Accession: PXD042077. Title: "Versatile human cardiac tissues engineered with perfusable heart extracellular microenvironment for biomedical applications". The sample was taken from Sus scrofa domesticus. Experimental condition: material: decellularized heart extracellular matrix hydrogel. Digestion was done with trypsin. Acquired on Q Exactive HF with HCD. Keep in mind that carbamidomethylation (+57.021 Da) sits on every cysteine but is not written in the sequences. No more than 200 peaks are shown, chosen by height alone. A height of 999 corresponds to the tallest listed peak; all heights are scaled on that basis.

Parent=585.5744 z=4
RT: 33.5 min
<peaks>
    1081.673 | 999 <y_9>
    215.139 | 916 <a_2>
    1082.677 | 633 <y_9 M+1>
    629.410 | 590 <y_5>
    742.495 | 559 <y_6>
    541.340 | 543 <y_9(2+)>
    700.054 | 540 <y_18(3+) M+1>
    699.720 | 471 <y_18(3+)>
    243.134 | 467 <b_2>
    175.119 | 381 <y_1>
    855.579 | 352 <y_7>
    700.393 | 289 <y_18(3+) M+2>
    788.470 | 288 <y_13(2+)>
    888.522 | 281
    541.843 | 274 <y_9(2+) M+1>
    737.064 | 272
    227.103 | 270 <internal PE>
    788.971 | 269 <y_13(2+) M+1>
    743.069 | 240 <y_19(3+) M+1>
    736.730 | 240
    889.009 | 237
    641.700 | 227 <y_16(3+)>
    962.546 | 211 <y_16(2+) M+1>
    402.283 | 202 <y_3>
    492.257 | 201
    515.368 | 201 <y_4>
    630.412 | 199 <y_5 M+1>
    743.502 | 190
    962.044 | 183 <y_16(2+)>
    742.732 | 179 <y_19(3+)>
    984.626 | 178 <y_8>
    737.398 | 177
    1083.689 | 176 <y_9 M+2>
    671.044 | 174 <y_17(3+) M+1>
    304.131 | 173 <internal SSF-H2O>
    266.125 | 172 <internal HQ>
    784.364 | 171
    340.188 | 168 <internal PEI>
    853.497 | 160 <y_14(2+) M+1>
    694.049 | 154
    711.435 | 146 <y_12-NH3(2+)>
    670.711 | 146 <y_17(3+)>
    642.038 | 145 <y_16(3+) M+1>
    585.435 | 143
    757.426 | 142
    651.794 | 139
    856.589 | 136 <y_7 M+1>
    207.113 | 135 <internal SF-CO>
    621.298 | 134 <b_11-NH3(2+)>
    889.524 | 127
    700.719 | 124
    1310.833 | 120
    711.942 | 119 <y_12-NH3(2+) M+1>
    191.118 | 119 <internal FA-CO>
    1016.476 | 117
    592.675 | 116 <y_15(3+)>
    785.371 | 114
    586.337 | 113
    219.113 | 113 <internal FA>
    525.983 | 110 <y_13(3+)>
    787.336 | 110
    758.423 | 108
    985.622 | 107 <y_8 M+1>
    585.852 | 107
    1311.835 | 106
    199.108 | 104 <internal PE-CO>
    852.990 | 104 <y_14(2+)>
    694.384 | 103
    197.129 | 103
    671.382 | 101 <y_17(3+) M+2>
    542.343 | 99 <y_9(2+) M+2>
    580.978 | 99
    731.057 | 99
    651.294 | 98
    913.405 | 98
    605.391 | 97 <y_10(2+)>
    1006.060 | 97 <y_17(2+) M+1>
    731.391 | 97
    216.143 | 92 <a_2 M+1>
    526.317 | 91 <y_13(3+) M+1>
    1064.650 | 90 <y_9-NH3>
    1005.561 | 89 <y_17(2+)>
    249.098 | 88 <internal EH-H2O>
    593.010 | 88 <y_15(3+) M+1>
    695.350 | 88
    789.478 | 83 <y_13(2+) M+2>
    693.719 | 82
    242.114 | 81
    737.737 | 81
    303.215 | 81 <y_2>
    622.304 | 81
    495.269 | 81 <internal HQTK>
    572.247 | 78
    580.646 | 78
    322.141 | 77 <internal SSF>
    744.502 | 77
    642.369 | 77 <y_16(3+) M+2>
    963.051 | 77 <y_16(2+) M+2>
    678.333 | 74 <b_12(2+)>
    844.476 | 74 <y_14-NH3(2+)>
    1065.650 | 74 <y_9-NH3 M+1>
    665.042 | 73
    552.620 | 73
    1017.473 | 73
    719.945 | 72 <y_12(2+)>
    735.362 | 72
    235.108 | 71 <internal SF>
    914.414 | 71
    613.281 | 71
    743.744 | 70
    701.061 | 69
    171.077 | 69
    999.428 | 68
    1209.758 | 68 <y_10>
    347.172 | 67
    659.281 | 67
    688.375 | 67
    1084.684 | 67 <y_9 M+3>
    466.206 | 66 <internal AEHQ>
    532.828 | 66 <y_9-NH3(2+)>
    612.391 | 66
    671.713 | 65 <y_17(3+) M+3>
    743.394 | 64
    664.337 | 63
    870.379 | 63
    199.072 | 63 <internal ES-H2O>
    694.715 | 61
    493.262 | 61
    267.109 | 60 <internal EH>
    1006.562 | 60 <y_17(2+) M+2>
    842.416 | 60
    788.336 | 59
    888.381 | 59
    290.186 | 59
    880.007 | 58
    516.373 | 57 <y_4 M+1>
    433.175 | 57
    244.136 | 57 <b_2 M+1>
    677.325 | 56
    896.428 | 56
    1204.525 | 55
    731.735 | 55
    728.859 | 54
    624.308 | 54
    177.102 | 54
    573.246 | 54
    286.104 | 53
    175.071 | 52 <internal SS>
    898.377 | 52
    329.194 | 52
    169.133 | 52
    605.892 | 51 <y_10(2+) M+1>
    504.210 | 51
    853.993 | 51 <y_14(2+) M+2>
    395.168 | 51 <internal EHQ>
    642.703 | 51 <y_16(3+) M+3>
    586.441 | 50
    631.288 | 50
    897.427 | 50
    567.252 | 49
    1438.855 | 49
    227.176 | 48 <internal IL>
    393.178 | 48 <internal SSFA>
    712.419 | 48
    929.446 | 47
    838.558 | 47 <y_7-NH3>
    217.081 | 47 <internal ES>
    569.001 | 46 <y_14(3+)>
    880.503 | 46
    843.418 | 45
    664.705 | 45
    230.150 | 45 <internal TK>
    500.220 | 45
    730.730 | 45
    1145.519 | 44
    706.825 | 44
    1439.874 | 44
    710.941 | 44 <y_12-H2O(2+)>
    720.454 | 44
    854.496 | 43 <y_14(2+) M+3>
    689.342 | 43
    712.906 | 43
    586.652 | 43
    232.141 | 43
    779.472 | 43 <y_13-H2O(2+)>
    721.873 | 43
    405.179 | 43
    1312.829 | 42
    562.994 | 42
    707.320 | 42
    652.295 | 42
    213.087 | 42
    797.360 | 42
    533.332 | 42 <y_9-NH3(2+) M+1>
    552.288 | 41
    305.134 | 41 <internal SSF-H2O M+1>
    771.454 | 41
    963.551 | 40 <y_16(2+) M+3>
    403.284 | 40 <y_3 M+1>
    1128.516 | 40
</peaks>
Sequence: IESSFAEHQTKPEILNLVKR 99%
PTMs: none | Matched intensity: 65% | Bond coverage: 18 of 19 | Measured neutral mass: 2338.268 Da | Residues the ladder does not order: Q9-T10